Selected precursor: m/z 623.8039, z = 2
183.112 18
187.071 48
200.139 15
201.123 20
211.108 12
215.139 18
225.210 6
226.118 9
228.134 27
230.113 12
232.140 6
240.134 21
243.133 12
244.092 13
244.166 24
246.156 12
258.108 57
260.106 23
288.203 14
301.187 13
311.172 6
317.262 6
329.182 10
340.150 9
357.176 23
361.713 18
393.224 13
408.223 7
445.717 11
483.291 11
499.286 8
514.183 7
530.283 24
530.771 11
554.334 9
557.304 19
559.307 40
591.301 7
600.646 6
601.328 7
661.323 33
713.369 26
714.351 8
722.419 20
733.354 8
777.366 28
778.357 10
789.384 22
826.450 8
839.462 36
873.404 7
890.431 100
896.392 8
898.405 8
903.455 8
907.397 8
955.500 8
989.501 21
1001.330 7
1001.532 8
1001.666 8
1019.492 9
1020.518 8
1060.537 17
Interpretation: GEAVTQMHFAR [confident]
Elemental formula: C53H83N17O16S | Mass error: +0.6 ppm | Matched intensity: 40% | Backbone bonds with an ion: 8 of 10 | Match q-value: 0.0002 | From protein: Phosphomethylpyrimidine synthase (thiC, Q8KCH9) | Residues: 109-119 | Measured neutral mass: 1245.593 Da | Peptide ends: one end was not made by the enzyme | Stretches of unproven order: G1-E2, A10-R11
Peak assignments: y2+ 246.156 | y3+ 393.224 | y4+ 530.283 | y5+ 661.323 | y6+ 789.384 | y7+ 890.431 | y7++ 445.717 | y8+ 989.501 | y9+ 1060.537 | y9++ 530.771 | b2+ 187.071 | b3+ 258.108 | b4+ 357.176 | y7-NH3+ 873.404 | a3+ 230.113 | a4+ 329.182

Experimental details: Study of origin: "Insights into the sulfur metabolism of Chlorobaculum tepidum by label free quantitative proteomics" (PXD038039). Derived from Chlorobaculum tepidum TLS. Experimental condition: material: whole cell lysate; time: 20 hours post incubation. Cleaved with trypsin. MS2 fragmentation method: HCD.